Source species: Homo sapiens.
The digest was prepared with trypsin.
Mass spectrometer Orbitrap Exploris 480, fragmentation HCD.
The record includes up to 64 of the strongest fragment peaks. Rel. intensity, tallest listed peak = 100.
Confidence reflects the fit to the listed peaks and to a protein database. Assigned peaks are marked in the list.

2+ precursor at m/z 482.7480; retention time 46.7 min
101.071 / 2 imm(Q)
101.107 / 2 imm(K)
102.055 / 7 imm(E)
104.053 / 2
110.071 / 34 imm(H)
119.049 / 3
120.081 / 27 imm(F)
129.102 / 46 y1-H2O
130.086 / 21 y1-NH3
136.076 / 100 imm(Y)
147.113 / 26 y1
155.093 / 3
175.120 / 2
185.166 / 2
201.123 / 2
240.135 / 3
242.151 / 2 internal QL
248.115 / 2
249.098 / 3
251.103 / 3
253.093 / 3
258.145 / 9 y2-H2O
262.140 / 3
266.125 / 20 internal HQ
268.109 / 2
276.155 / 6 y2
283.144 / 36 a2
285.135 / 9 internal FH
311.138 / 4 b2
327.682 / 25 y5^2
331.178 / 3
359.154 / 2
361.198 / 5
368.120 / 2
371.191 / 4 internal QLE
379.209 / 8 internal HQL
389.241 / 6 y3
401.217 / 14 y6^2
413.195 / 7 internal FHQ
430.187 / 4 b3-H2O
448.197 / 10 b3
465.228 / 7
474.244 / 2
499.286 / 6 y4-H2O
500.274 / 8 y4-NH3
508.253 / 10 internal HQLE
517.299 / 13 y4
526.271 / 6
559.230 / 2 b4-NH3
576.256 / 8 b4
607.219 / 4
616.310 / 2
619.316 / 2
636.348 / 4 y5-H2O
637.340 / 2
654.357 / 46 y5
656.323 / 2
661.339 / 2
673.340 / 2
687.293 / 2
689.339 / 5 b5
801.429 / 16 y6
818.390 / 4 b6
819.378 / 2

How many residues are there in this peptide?
Residues: 7.

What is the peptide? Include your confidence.
YFHQLEK
P(correct): 99%

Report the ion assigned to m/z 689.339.
m/z: 689.339 | Ion: b5 | Description: the first 5 residues (YFHQL), charge 1+

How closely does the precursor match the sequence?
Compared with the calculated m/z (482.7480), the error amounts to 0.0 ppm.

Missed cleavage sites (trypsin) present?
Zero.